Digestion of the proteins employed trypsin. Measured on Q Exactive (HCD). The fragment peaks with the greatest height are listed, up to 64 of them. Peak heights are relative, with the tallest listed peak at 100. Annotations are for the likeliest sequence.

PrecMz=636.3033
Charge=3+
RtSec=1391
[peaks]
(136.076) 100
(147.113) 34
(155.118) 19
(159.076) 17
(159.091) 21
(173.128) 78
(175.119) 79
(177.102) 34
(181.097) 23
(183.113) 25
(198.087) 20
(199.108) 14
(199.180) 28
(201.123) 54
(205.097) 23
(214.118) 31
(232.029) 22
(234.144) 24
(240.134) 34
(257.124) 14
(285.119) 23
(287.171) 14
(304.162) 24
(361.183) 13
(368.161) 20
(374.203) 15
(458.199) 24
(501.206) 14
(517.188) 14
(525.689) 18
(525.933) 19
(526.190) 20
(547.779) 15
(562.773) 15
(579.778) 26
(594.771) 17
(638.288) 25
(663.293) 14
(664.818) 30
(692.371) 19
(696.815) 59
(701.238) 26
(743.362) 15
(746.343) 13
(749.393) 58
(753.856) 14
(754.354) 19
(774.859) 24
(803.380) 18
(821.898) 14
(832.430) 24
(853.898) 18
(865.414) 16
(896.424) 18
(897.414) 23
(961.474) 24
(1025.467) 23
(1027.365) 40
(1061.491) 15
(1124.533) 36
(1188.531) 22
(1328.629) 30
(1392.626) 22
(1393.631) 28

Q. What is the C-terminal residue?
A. Residue: arginine (R).

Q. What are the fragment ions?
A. y1+ +R at 175.12 | y2+ +E at 304.16 | y5+ +PYK at 692.37 | y6+ +G at 749.39 | y7+ +M[+15.9949] at 896.42 | y8+ +E at 1025.47 | y9+ +Y at 1188.53 | y9++ at 594.77 | y11+ +GF at 1392.63 | y11++ at 696.82 | y12++ +V at 746.34 | y13++ +G at 774.86 | y15++ +GT at 853.90 | y16++ +S at 897.41 | b2+ +LS at 201.12 | y7-CH4SO+ at 832.43 | y8-CH4SO+ at 961.47 | y9-CH4SO+ at 1124.53 | y9-CH4SO++ at 562.77 | y11-CH4SO+ at 1328.63 | y11-CH4SO++ at 664.82 | y15-CH4SO++ at 821.90 | y16-CH4SO++ at 865.41 | b2-H2O+ at 183.11 | b3-H2O+ at 240.13 | a2+ at 173.13 | int(GT) at 159.08 | int(GF-CO) at 177.10 | int(GF) at 205.10 | int(GVG) at 214.12 | int(GFY) at 368.16 | imm Y at 136.08 | y11+ 13C at 1393.63

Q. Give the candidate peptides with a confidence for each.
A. LSGTGVGFYEM[+15.9949]GPYKER
Probability correct: 99%

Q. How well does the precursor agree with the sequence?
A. The mass error is -2.6 ppm, as the calculated m/z is 636.3050.

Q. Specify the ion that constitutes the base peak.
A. m/z 136.076 is due to imm Y, that is, the immonium ion of tyrosine.

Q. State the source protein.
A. Peptidase C39-like domain-containing protein (RIL182_02822, C7GGI3), residues 175 to 191.

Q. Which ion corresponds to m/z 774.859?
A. The peak at m/z 774.859 comes from y13++, that is, the last 13 residues (GVGFYEMGPYKER), charge 2+.